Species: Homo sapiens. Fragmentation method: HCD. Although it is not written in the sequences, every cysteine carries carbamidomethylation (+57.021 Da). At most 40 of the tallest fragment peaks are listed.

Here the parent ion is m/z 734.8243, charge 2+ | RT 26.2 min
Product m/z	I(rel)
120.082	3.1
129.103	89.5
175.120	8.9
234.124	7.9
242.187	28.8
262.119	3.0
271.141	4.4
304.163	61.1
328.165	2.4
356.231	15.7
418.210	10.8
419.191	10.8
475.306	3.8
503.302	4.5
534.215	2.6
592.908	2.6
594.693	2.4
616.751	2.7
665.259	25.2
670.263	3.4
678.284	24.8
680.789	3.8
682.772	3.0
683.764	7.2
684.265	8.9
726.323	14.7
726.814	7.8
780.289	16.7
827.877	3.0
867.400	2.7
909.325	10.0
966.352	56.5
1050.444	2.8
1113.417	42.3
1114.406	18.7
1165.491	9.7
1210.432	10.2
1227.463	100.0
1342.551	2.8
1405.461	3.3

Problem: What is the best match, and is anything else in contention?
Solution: {"IKNFGEDMDDER": 0.99}

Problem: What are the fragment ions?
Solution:
- 120.082: Imm-F
- 175.120: y1
- 234.124: internal NF-28
- 242.187: b2
- 262.119: internal NF
- 304.163: y2
- 356.231: b3
- 419.191: y3
- 475.306: a4
- 503.302: b4
- 534.215: y4
- 665.259: y5
- 678.284: y11^2
- 780.289: y6
- 909.325: y7
- 966.352: y8
- 1113.417: y9
- 1165.491: b10
- 1210.432: y10-17
- 1227.463: y10

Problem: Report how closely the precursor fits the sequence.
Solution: Theoretical m/z 734.8223; mass error +2.7 ppm.

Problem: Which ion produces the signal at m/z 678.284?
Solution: You are looking at y11^2 at m/z 678.284, which corresponds to the last 11 residues (KNFGEDMDDER), charge 2+.

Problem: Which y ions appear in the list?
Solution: y1, y2, y3, y4, y5, y6, y7, y8, y9, y10 and y11.